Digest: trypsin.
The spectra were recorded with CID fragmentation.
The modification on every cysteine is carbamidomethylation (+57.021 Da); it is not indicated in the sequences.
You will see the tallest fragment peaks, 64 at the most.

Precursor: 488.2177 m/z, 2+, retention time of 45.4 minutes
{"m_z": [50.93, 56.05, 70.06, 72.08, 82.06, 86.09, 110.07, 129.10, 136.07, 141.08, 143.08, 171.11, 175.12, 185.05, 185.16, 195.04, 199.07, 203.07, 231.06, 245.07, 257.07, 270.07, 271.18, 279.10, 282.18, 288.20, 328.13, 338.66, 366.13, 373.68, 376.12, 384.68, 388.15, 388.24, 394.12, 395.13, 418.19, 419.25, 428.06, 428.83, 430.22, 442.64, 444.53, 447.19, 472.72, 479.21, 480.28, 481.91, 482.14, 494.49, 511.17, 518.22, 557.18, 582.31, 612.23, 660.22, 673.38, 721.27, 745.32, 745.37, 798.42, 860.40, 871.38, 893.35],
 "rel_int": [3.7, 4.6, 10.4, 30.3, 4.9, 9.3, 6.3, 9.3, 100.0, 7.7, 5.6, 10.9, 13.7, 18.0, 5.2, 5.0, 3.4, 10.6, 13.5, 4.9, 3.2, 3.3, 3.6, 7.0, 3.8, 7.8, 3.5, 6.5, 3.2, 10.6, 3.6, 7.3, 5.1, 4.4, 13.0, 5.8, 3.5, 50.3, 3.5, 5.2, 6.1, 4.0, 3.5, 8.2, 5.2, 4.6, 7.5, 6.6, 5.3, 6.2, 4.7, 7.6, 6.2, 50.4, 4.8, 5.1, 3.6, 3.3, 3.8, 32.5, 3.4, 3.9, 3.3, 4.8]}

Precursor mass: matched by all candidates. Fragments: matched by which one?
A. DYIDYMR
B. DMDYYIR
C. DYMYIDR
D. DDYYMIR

Result: D, DDYYMIR.

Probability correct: 99%
Matched peaks: imm L/I 86.09, imm Y 136.07, y1 175.12, a2 203.07, b2 231.06, y2-NH3 271.18, int DY 279.10, y2 288.20, a3 366.13, b3-H2O 376.12, b3 394.12, y3 419.25, parent-H2O^2 479.21, b4 557.18, y4 582.31, y5 745.37, y6 860.40